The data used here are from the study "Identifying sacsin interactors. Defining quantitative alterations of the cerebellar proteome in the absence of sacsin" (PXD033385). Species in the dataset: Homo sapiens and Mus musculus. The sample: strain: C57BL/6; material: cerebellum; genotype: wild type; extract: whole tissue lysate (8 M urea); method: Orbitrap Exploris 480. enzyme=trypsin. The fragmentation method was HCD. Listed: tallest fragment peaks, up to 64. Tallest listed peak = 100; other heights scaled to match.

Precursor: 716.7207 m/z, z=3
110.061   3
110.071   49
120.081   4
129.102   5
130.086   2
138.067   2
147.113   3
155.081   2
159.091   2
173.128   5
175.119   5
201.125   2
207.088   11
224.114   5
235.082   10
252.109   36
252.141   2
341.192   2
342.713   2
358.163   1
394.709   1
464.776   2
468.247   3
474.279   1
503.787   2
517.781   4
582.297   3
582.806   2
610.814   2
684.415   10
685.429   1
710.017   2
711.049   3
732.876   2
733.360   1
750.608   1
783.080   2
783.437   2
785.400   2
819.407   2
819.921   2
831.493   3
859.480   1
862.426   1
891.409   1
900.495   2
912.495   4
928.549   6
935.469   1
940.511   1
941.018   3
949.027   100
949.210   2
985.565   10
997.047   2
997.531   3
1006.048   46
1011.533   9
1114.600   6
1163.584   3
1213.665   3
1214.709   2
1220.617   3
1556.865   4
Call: HNPSRPVFVEGPFPLWLR, very high, 99%
Chemical formula: C103H150N28O23
Calculated mass: 2147.1429 Da
Share of listed intensity explained: 81%
Bonds covered: 13 of 17
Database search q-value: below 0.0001
Organism: Mus musculus
Neutral mass: 2147.140 Da
Order not fixed by the main ion series: S4-R5, P6-V7, P14-L15, W16-L17
Peaks accounted for: H immonium (110.07), F immonium (120.08), int. GP (155.08), W immonium (159.09), y1 (175.12), a2 (224.11), b2-17 (235.08), b2 (252.11), int. PSR (341.19), y5(2+) (342.71), b7(2+) (394.71), y7(2+) (464.78), b8(2+) (468.25), y3 (474.28), b9(2+) (517.78), b10(2+) (582.30), b11(2+) (610.81), y5 (684.42), parent-17(3+) (711.05), b13(2+) (732.88), y6 (831.49), y15(2+) (900.50), y7 (928.55), b8 (935.47), y16-17(2+) (940.51), y16-17(2+) M+1 (941.02), y16(2+) (949.03), y8 (985.57), y17-18(2+) (997.05), y17-17(2+) (997.53), y17(2+) (1006.05), y9 (1114.60), b10 (1163.58), y10 (1213.67), b11 (1220.62), y13 (1556.87)